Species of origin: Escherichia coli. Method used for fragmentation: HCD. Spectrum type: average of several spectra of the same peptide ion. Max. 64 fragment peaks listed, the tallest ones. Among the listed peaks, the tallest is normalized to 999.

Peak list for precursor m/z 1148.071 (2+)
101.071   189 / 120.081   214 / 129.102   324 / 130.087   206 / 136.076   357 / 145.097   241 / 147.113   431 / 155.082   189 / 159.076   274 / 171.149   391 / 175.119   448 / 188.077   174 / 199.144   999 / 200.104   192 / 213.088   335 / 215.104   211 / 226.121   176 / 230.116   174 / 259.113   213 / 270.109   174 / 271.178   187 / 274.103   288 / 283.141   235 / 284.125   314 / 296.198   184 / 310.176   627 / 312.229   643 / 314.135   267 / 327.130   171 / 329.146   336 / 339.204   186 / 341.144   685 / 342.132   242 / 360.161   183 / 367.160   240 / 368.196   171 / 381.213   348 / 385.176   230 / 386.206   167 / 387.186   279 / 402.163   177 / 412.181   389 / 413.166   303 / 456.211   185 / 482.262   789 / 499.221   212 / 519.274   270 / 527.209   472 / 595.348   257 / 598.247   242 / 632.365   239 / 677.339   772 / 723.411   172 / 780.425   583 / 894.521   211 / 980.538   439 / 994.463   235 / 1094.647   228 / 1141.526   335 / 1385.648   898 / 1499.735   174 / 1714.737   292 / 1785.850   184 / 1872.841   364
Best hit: GEATADAAQ[+0.9840]SDALLSLGGAITAYK
Assignment confidence: 90%
Formula: C98H159N25O38
Intensity explained: 38%
Backbone bonds with an ion: 8 of 23
Protein: Iron uptake system component EfeO (efeO, P0AB24)
Order taken from the database: G1-L14, S15-L16, G18-A19
Explained peaks: 482.26 [y4]; 341.14 [b4-H2O]; 310.18 [y2]; 780.43 [y8]; 527.21 [b6-H2O]; 980.54 [y10]; 147.11 [y1]; 412.18 [b5-H2O]; 136.08 [immonium Y]; 381.21 [y3]; 329.15 [internal-ADAA]; 129.10 [y1-H2O]; 274.10 [internal-SDA]; 387.19 [internal-SDAL]; 159.08 [a2]; 595.35 [y5]; 598.25 [b7-H2O]; 130.09 [y1-NH3]; 230.12 [a3]; 723.41 [y7]